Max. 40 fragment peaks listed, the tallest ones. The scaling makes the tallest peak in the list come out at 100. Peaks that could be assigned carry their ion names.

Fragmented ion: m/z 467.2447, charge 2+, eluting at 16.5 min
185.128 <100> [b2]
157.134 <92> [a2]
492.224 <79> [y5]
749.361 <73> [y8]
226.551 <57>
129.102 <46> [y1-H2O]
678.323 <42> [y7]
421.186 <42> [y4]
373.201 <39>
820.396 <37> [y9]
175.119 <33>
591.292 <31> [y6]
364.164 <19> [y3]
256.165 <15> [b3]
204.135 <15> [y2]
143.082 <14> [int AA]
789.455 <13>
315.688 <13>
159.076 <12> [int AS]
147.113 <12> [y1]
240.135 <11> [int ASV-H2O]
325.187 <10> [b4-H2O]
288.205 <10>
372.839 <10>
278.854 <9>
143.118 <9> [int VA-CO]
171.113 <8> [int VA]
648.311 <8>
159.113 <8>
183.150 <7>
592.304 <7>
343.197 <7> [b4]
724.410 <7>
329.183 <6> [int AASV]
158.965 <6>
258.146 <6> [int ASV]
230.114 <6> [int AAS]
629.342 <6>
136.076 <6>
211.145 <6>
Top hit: LAASVAGC[Carbamidomethyl]GK, very strong
Modifications: carbamidomethylation on C8 | Calculated monoisotopic mass: 932.4750 Da | Precursor mass error: -0.1 ppm | Matched intensity: 74% | Bond coverage: 9 of 9 | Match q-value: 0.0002 | Observed mass: 932.475 Da

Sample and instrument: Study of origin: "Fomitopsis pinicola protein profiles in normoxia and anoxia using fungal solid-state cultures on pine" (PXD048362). Taxonomy: Fomitopsis pinicola. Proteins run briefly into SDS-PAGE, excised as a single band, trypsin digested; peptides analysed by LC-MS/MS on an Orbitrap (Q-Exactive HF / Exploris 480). Protease used: trypsin. Note that the instrument was Orbitrap Exploris 480.